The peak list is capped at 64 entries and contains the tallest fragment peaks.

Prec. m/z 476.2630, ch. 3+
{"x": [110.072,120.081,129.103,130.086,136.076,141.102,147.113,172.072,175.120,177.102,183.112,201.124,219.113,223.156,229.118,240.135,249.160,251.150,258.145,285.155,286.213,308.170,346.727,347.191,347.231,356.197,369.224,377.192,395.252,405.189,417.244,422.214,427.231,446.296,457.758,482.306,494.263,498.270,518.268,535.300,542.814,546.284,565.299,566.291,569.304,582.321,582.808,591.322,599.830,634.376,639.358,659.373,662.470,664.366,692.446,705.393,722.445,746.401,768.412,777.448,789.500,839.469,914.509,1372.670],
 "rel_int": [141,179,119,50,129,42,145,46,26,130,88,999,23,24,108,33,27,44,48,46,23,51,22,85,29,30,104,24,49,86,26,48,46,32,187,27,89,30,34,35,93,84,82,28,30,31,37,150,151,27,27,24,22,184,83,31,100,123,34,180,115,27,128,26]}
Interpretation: DLNGIHIVAFAEK - 99%
Molecular formula: C65H103N17O19; Calculated mass: 1425.7616 Da; Precursor mass error: +3.9 ppm; Matched intensity: 64%; Cleavages seen: 9 of 12; Protein: Calsequestrin-2 (CASQ2, O14958); Organism: Homo sapiens; Order not fixed by the main ion series: D1-L2, G4-I5, A11-E12
Peak assignments:
201.12 → a2
457.76 → y8(2+)
664.37 → y6
777.45 → y7
120.08 → immonium F
599.83 → y11(2+)
591.32 → y11-NH3(2+)
147.11 → y1
110.07 → immonium H
914.51 → y8
129.10 → y1-H2O
229.12 → b2
542.81 → y10(2+)
494.26 → y4
347.19 → y3
565.30 → y5
308.17 → internal GIH
130.09 → y1-NH3
258.15 → y2-H2O
422.21 → internal NGIH
172.07 → internal NG
285.16 → internal LNG
251.15 → internal IH
223.16 → internal IH-CO
219.11 → internal AF

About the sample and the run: The sample material stems from Homo sapiens. Tandem mass spectra were obtained by HCD.